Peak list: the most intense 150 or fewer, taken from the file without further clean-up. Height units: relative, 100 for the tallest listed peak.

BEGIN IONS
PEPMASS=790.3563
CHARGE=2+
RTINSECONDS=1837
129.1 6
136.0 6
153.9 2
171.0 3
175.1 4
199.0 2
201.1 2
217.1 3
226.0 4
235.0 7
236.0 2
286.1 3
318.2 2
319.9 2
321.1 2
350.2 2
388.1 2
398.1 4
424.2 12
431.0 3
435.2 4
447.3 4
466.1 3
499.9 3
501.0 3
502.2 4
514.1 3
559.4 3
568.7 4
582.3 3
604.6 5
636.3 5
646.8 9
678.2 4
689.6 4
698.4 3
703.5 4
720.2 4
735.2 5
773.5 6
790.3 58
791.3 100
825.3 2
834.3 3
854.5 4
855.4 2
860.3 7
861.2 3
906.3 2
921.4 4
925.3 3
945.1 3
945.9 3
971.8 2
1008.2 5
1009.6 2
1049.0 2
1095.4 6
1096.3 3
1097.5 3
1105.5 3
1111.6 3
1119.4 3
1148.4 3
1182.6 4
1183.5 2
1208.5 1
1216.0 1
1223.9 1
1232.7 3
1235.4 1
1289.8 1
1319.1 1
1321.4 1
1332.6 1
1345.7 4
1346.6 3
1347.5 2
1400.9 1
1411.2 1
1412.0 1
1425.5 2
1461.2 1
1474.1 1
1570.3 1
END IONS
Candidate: SM[+15.9949]YSSSSVVGGSPYR
Estimated probability: 0.99
Mass error: -0.2 ppm; Explained intensity: 17%; Bonds covered: 10 of 14; Observed mass: 1578.698 Da; Residues the ladder does not order: S1-M2, G10-S12, P13-Y14
Matched peaks: Imm-Y = 136.0 | y1 = 175.1 | b2-H2O = 217.1 | b2 = 235.0 | b3 = 398.1 | y3 = 435.2 | y6 = 636.3 | y7 = 735.2 | y8 = 834.3 | y9 = 921.4 | y10 = 1008.2 | y11 = 1095.4 | y11 iso1 = 1096.3 | y12 = 1182.6 | y12 iso1 = 1183.5 | y13 = 1345.7 | y13 iso1 = 1346.6

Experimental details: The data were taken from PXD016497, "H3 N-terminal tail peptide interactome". Taxon: Xenopus laevis. Experimental condition: material: egg extract; extract: biotinylated H3.3 N-terminal tail peptide pull-down, streptavidin beads. The digest was prepared with trypsin. Fragmentation was carried out by HCD, with Orbitrap Fusion as the instrument. Expect fragment mass errors of up to 0.5 m/z.